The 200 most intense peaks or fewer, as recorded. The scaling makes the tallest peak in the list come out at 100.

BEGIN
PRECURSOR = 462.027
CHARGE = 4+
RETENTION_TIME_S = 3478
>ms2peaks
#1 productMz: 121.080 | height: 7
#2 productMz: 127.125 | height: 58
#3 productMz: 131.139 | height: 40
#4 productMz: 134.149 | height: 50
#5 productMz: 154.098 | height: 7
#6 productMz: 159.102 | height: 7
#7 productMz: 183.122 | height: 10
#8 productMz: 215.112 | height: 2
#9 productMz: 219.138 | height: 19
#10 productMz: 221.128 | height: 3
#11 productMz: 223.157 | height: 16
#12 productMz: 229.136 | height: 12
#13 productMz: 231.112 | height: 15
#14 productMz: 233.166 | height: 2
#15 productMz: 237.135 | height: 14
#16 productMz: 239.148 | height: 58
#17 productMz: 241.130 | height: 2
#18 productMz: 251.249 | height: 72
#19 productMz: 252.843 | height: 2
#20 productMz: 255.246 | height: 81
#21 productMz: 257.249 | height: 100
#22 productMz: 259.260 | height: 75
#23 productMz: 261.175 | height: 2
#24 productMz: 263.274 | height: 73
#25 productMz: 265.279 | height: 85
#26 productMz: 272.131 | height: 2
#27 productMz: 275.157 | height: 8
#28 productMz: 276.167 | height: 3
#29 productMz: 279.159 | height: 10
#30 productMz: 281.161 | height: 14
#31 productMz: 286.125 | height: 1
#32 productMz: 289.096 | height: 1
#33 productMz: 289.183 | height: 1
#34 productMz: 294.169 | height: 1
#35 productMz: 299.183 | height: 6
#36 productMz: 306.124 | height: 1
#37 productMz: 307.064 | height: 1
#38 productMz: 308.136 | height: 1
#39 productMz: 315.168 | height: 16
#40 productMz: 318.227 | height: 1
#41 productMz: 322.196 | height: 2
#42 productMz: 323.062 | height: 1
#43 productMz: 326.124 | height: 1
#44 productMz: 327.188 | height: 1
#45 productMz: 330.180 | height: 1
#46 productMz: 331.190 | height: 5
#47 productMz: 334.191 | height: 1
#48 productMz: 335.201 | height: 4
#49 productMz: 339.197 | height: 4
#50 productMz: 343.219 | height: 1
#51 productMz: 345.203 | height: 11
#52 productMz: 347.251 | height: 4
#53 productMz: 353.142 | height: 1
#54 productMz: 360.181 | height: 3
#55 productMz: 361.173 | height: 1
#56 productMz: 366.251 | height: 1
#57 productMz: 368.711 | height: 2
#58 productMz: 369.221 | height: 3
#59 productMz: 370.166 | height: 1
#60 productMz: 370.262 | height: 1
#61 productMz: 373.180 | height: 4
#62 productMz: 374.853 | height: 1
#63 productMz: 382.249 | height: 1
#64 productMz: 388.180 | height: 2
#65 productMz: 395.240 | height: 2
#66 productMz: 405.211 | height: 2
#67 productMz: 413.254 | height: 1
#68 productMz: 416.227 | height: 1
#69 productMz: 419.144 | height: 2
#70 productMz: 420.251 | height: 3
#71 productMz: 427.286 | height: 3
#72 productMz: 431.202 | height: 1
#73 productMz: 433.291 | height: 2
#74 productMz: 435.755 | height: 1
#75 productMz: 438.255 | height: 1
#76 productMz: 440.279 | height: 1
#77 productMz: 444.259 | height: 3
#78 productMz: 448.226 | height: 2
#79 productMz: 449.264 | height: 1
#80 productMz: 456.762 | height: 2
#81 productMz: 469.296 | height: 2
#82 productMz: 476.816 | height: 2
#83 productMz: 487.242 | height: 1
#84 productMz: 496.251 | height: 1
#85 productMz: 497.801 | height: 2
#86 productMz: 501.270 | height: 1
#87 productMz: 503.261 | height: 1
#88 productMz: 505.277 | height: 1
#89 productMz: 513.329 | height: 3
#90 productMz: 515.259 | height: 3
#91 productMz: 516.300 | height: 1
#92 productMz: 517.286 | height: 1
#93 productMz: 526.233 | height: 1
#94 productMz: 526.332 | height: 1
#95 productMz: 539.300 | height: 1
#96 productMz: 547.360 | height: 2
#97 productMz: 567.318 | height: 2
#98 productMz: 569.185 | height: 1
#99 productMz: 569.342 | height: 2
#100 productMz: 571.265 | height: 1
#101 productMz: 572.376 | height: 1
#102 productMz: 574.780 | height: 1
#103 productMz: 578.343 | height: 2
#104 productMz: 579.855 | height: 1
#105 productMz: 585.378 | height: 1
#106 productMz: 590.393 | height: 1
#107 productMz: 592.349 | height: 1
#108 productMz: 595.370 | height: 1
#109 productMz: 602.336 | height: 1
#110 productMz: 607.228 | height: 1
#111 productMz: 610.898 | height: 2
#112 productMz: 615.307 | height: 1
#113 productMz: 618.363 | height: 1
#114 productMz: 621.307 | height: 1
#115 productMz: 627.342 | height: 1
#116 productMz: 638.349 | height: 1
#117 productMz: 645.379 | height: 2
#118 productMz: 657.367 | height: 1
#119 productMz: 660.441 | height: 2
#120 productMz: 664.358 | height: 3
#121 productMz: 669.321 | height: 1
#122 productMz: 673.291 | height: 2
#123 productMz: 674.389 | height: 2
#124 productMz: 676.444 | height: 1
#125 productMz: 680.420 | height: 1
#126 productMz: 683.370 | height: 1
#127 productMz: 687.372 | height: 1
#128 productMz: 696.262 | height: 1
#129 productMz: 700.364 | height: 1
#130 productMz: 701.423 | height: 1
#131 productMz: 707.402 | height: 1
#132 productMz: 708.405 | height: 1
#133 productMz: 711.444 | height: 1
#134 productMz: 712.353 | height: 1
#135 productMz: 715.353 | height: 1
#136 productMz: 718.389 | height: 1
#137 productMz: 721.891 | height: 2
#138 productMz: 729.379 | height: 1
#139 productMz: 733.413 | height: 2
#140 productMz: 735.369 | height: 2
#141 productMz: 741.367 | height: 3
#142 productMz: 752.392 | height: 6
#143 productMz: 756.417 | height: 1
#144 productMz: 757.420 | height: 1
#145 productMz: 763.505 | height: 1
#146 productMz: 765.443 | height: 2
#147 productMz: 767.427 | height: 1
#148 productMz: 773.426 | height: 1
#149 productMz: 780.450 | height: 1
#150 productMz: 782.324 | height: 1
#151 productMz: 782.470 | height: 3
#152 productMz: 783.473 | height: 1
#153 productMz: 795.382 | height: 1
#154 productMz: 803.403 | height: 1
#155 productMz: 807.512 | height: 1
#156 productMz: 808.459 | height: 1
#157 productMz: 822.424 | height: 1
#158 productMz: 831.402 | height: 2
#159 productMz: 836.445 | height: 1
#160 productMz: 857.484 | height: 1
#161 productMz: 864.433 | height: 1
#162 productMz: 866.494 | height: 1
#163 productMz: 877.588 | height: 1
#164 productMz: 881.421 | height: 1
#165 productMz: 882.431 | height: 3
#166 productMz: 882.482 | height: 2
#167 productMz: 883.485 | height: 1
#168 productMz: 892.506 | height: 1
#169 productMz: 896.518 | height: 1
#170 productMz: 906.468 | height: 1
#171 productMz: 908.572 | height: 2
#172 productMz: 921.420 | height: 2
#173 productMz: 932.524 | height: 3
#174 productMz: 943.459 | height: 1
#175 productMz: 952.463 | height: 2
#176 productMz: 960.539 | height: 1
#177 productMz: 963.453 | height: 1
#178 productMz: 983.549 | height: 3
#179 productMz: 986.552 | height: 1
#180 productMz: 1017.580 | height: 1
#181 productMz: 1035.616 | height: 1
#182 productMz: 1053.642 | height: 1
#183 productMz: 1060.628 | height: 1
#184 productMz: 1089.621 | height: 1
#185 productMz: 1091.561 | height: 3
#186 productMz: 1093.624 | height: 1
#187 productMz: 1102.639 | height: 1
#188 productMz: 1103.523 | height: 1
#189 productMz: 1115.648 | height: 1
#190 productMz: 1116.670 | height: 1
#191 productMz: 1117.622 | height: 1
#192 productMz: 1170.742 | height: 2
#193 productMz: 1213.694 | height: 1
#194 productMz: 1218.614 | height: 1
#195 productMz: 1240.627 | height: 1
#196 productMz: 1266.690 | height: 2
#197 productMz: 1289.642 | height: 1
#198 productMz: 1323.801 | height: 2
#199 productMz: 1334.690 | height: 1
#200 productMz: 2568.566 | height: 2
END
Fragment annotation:
  276.167 y2
  405.211 y3
  752.392 y6
  881.421 y7
  952.463 y8
  547.360 b4^2
  388.180 y3-NH3
  487.242 y4-NH3
  735.369 y6-NH3
  1091.561 y9-NH3
  1323.801 b6-H2O
  127.125 reporter ion
  131.139 reporter ion
  134.149 reporter ion
Possible sequences: {"[+304.2071]-K[+304.2071]RAEFTVETR": "probable"}
Monoisotopic mass: 1844.0765 Da | Share of listed intensity explained: 15% | Bond coverage: 5 of 9 | Neutral mass: 1844.079 Da | Order not shown by the fragments: K1-R2, F5-V7, T9-R10

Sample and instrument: The sample was sourced from Cricetulus griseus. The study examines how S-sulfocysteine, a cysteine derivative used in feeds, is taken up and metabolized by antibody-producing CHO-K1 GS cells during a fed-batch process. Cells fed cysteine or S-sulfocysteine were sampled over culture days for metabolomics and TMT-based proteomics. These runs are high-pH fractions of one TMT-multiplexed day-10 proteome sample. The sample: run type: fraction series; strain: CHO-K1 GS; material: cells; extract: tryptic peptides, high pH reversed-phase fraction; fraction: fraction 3. Digest: trypsin. The mass spectrometer used for acquisition was timsTOF Pro.